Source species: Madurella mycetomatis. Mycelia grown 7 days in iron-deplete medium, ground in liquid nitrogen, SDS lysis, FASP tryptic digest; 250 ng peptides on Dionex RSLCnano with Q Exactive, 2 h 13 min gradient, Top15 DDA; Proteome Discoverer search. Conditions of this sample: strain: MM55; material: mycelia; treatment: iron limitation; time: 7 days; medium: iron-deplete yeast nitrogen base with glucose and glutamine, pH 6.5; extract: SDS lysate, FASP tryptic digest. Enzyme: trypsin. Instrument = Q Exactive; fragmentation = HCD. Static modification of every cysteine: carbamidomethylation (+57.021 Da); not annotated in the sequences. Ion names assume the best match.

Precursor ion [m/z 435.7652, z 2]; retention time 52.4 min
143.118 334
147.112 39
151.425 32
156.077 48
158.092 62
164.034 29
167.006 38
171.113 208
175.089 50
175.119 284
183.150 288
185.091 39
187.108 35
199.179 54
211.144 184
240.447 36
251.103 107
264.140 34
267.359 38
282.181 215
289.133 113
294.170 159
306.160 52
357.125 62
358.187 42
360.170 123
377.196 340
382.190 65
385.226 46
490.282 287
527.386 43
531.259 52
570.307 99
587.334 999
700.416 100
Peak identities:
175.119  y_1+ +R
306.160  y_2+ +M
377.196  y_3+ +A
490.282  y_4+ +L
587.334  y_5+ +P
294.170  y_5++
700.416  y_6+ +L
171.113  b_2+ +GL
158.092  y_1-NH3+
289.133  y_2-NH3+
360.170  y_3-NH3+
570.307  y_5-NH3+
143.118  a_2+
183.150  int. LP-CO
211.144  int. LP
282.181  int. PLA
Best candidate: GLLPLAMR
Confidence: 0.99
Formula: C39H71N11O9S | Calculated monoisotopic mass: 869.5157 Da | Error: +0.2 ppm | Intensity explained: 81% | Observed mass: 869.516 Da | Termini: one end was not made by the enzyme